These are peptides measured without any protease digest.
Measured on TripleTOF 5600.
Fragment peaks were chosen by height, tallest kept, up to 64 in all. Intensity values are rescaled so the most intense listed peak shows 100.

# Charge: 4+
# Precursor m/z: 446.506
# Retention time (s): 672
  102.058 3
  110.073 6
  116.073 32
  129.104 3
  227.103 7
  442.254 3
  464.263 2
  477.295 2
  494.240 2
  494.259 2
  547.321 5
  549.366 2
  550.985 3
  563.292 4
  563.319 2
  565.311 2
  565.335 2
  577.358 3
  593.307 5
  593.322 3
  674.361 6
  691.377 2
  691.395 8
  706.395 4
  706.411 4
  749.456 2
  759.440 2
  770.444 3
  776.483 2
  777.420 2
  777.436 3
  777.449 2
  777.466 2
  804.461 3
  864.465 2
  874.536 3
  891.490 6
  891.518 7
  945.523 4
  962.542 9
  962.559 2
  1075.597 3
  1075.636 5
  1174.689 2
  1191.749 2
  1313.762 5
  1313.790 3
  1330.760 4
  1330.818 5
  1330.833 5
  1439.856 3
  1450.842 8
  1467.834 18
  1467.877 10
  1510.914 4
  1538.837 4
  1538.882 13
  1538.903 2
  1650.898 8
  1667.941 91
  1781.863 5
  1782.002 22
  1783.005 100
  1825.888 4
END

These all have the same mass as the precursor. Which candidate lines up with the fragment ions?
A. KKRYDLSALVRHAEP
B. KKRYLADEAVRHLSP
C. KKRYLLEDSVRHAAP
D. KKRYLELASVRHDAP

A, peptide KKRYDLSALVRHAEP.

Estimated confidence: 0.99
Peak identities:
ion	m/z
imm H	110.073
b2++	129.104
y2-H2O+	227.103
prec-NH3++++	442.254
internal KRYD	563.292
b5-NH3+	674.361
b5+	691.395
a6+	776.483
b6+	804.461
b7+	891.518
b8-NH3+	945.523
b8+	962.542
y10-NH3+	1075.597
b9+	1075.636
b10+	1174.689
b11-NH3+	1313.762
b11+	1330.818
a12+	1439.856
b12-NH3+	1450.842
b12+	1467.834
b13+	1538.882
b14-NH3+	1650.898
b14+	1667.941
prec+	1783.005